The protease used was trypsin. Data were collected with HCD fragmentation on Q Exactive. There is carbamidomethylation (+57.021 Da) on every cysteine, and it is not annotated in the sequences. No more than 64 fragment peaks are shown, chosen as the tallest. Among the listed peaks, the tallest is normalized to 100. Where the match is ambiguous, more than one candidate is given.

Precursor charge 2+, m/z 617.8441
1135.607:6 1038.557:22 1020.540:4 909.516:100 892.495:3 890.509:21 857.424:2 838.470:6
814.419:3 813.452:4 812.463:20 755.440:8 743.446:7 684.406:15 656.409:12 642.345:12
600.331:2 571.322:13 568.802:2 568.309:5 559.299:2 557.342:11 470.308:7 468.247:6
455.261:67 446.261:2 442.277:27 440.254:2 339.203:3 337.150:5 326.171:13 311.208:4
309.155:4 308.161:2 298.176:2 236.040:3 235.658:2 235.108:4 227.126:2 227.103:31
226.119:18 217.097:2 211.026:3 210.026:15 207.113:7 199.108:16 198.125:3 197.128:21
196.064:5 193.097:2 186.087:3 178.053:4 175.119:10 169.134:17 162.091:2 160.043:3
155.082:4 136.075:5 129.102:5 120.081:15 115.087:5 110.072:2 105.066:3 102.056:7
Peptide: VPEPGALEPVAR
Probability correct: 99%
Lower-ranked matches: none
Monoisotopic mass: 1233.6717 Da
Precursor mass error: +1.5 ppm
Share of listed intensity explained: 69%
Cleavages seen: 9 of 11
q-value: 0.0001
Peak labels: 175.119 -> y1, 442.277 -> y4, 571.322 -> y5, 684.406 -> y6, 755.440 -> y7, 812.463 -> y8, 909.516 -> y9, 455.261 -> y9(2+), 1038.557 -> y10, 1135.607 -> y11, 568.309 -> y11(2+), 197.128 -> b2, 326.171 -> b3, 892.495 -> y9-NH3, 1020.540 -> y10-H2O, 559.299 -> y11-H2O(2+), 308.161 -> b3-H2O, 169.134 -> a2, 298.176 -> a3, 155.082 -> internal PG, 199.108 -> internal PE-CO, 226.119 -> internal PGA, 227.103 -> internal PE, 339.203 -> internal PGAL, 468.247 -> internal PGALE, 102.056 -> imm(E)